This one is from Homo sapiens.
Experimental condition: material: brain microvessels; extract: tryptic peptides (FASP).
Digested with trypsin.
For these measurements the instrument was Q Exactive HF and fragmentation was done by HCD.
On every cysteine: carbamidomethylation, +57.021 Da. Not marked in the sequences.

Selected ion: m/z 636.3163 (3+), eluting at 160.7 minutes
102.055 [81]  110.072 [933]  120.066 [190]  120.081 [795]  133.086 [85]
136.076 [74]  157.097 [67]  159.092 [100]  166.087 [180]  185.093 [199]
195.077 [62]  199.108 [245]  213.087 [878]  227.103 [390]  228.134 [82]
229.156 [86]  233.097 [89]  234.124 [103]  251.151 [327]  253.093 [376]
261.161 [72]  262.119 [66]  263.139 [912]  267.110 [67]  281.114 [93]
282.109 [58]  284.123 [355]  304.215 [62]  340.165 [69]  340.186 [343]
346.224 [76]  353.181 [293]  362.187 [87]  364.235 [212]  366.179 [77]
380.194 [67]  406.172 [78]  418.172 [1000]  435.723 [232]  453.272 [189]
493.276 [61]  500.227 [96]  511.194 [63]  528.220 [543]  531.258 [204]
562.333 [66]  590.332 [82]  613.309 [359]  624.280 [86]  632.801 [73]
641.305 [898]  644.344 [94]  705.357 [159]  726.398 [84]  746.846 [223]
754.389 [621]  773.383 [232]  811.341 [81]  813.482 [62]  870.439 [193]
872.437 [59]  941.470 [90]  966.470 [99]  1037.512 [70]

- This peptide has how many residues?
  Residues: 16.

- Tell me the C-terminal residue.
  The residue is phenylalanine (F).

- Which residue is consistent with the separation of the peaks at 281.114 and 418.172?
  Delta = 137.058; match: histidine (H) (residue mass 137.059).

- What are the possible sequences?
  NFEHLIPDAPELIHDF (0.99)

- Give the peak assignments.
  166.087,y1
281.114,y2
418.172,y3
531.258,y4
644.344,y5
773.383,y6
870.439,y7
435.723,y7 2+
941.470,y8
262.119,b2
528.220,b4
641.305,b5
754.389,b6
966.470,b8
1037.512,b9
511.194,b4-NH3
624.280,b5-NH3
234.124,a2
500.227,a4
613.309,a5
726.398,a6
185.093,int PD-CO
199.108,int PE-CO
213.087,int PD
227.103,int PE
251.151,int HL
253.093,int HD
267.110,int EH
284.123,int PDA
340.186,int PEL
364.235,int HLI
366.179,int IHD
380.194,int EHL
453.272,int PELI
493.276,int EHLI
590.332,int PELIH
705.357,int PELIHD
102.055,imm E
110.072,imm H
120.081,imm F

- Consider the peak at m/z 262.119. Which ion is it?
  m/z 262.119 is identified as b2, representing the first 2 residues (NF), charge 1+.

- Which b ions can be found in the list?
  b2, b4, b5, b6, b8 and b9.

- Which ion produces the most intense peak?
  What appears at m/z 418.172 is y3, namely the last 3 residues (HDF), charge 1+.

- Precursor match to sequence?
  The m/z should be 636.3160 in theory, so the error is +0.5 ppm.